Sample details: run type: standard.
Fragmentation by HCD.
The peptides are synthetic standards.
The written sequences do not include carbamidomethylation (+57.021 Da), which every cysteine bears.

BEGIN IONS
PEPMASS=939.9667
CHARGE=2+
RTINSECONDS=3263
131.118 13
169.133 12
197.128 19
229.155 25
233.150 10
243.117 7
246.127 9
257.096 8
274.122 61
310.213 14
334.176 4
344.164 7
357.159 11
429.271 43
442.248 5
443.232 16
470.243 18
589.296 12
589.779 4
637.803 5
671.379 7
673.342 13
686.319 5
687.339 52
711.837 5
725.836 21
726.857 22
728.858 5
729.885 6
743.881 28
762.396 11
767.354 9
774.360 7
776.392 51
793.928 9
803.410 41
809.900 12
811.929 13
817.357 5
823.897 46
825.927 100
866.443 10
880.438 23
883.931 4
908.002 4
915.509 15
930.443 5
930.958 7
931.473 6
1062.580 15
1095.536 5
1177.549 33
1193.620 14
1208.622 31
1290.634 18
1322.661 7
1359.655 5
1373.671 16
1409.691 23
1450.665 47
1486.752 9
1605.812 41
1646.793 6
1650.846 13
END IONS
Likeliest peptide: LCPVSEMFGRLCPVIT
How sure: 99%
PTMs: only the fixed ones; Chemical formula: C82H135N21O23S3; Calculated monoisotopic mass: 1877.9202 Da; Precursor error: -0.7 ppm; Intensity explained: 52%; Neutral mass: 1877.919 Da; Stretches of unproven order: L1-C2, P3-V4, G9-R10
Peak assignments: 274.122: b2, 1450.665: b12, 823.897: b14(2+), 429.271: y4, 803.410: y14(2+), 1605.812: y14, 1177.549: b10, 880.438: b15(2+), 1409.691: y12, 725.836: b12(2+), 197.128: int. PV, 1290.634: b11, 470.243: b4, 915.509: y8, 1062.580: y9, 310.213: int. PVI, 1193.620: y10, 169.133: int. PV-28, 589.296: y5, 357.159: int. CPV, 233.150: y2, 246.127: a2, 1322.661: y11, 774.360: b13(2+), 930.958: precursor-18(2+), 1646.793: b14, 442.248: a4, 817.357: b7, 686.319: b6